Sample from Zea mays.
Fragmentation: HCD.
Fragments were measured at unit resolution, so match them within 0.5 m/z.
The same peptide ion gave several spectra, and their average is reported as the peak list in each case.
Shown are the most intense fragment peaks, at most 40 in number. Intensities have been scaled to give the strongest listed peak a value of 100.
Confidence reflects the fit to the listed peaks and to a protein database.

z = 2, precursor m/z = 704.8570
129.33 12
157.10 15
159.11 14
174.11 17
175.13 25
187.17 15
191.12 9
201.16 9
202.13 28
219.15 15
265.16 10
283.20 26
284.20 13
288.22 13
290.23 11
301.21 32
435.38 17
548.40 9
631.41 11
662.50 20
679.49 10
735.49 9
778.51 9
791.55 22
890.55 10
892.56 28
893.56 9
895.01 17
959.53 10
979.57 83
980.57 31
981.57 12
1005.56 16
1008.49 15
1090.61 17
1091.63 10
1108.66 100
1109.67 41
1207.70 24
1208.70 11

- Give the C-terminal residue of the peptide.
  Arginine (R).

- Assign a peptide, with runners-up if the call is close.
  NSVESTENLFIR
P(correct): 99%

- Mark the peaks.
  157.10 -> y1-H2O, 174.11 -> a2, 175.13 -> y1, 202.13 -> b2, 283.20 -> b3-H2O, 288.22 -> y2, 301.21 -> b3, 435.38 -> y3, 548.40 -> y4, 662.50 -> y5, 791.55 -> y6, 892.56 -> y7, 893.56 -> y7 13C, 979.57 -> y8, 980.57 -> y8 13C, 1090.61 -> y9-H2O, 1108.66 -> y9, 1109.67 -> y9 13C, 1207.70 -> y10, 1208.70 -> y10 13C